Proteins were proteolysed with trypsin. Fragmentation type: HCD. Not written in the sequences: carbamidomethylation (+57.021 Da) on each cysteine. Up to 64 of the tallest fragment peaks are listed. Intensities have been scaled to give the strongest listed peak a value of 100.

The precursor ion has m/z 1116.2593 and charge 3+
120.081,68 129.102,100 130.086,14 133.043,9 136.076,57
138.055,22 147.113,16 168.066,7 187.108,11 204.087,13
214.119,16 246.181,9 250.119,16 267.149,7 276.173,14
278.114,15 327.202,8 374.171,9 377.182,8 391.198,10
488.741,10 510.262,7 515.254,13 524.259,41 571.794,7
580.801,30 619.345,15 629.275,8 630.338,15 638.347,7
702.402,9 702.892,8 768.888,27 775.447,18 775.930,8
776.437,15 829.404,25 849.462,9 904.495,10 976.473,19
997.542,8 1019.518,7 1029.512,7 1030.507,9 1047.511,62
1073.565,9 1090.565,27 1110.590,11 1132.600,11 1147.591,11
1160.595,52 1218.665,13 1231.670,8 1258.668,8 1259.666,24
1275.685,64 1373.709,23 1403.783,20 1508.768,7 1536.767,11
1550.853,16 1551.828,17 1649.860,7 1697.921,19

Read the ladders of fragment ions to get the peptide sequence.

At charge 3+, a precursor m/z of 1116.2593 gives a neutral mass of 3345.756 Da.

Start at 19.018 (water plus a proton) and follow the y series from the C-terminus:
y1 147.113: +128.095 = K
y2 246.181: +99.068 = V
y 619.345: +373.164 = an open gap
y 775.447: +156.102 = R
y 904.495: +129.048 = E
y 1090.565: +186.070 = W
y 1218.665: +128.100 = K
y 1275.685: +57.020 = G
y 1403.783: +128.098 = K
y 1550.853: +147.070 = F
y 1697.921: +147.068 = F
Intact peptide (MH+) less the final y ion: 1648.84 = an open gap

The b series is read from the N-terminus and starts from a proton (1.007):
b 829.404: +828.397 = an open gap
b 976.473: +147.069 = F
b 1047.511: +71.038 = A
b 1160.595: +113.084 = L/I
b 1259.666: +99.071 = V
b 1373.709: +114.043 = N
b 1536.767: +163.058 = Y
b 1649.860: +113.093 = L/I

Partial sequence: (828.397 Da)FALVNYLFFKGKWER(373.164 Da)VK. Each L may be isoleucine.

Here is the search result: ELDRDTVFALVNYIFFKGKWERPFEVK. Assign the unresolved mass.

Gap 828.397 -> ELDRDTV (828.398)
Gap 373.164 -> PFE (373.164)
Calculated mass 3345.755 Da; observed 3345.756 Da.

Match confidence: 99%
Ions assigned: Imm-F 120.081, y1-H2O 129.102, y1-NH3 130.086, Imm-Y 136.076, y1 147.113, internal-VN 214.119, y2 246.181, internal-NY-CO 250.119, internal-FK 276.173, internal-NY 278.114, internal-LVN 327.202, internal-PFE 374.171, internal-VNY 377.182, internal-NYI 391.198, b8++ 488.741, b9-H2O++ 515.254, b9++ 524.259, b10-H2O++ 571.794, b10++ 580.801, y5 619.345, b11++ 630.338, y10++ 638.347, b13++ 768.888, y6 775.447, y12++ 775.930, y12++ isotope 776.437, b7 829.404, y13++ 849.462, y7 904.495, b8 976.473, a9 1019.518, b9 1047.511, y8 1090.565, prec-NH3+++ 1110.590, a10 1132.600, b10 1160.595, y9 1218.665, a11 1231.670, y10-NH3 1258.668, b11 1259.666, y10 1275.685, b12 1373.709, y11 1403.783, a13 1508.768, b13 1536.767, y12 1550.853, b14 1649.860, y13 1697.921